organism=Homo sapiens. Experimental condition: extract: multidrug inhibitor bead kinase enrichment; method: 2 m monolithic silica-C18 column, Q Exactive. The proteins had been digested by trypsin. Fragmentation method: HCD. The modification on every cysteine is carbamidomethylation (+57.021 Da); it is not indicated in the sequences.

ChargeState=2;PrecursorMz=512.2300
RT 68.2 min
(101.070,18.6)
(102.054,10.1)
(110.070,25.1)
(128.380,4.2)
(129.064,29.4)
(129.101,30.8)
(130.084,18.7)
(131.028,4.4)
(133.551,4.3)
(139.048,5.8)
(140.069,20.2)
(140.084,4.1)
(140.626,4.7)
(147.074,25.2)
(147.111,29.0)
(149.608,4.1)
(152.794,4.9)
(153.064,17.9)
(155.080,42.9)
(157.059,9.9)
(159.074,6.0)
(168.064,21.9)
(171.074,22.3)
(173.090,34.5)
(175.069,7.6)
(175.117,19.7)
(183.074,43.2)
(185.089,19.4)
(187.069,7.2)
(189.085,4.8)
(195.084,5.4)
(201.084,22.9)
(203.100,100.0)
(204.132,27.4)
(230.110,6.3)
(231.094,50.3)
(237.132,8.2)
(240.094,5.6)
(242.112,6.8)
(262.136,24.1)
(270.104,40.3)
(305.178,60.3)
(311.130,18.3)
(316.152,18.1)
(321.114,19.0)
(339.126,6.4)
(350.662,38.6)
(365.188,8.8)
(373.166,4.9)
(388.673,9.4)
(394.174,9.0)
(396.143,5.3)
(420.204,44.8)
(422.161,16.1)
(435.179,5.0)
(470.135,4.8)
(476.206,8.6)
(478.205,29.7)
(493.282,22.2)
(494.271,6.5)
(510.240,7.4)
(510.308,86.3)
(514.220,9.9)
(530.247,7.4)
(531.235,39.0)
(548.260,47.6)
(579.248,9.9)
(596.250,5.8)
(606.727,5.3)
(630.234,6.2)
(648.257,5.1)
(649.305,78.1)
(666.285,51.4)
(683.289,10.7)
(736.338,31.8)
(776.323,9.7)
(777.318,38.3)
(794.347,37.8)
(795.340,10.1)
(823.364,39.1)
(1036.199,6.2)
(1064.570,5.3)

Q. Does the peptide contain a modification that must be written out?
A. Nope.

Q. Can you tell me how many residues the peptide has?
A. 10 residues long.

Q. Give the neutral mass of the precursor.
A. It is 1022.445 Da, since (m/z − 1.00728) × 2 gives that value.

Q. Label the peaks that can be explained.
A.
* 147.111 = y1 +K
* 204.132 = y2 +G
* 305.178 = y3 +T
* 420.204 = y4 +D
* 548.260 = y5 +Q
* 649.305 = y6 +T
* 736.338 = y7 +S
* 823.364 = y8 +S
* 201.084 = b2 +EA
* 129.101 = y1-H2O
* 130.084 = y1-NH3
* 530.247 = y5-H2O
* 531.235 = y5-NH3
* 316.152 = y6-H2O++
* 183.074 = b2-H2O
* 270.104 = b3-H2O
* 102.054 = a1
* 173.090 = a2
* 101.070 = Imm-Q

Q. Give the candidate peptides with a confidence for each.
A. EASSTQDTGK, 0.99

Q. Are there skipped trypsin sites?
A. It has none.

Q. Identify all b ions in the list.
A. b2.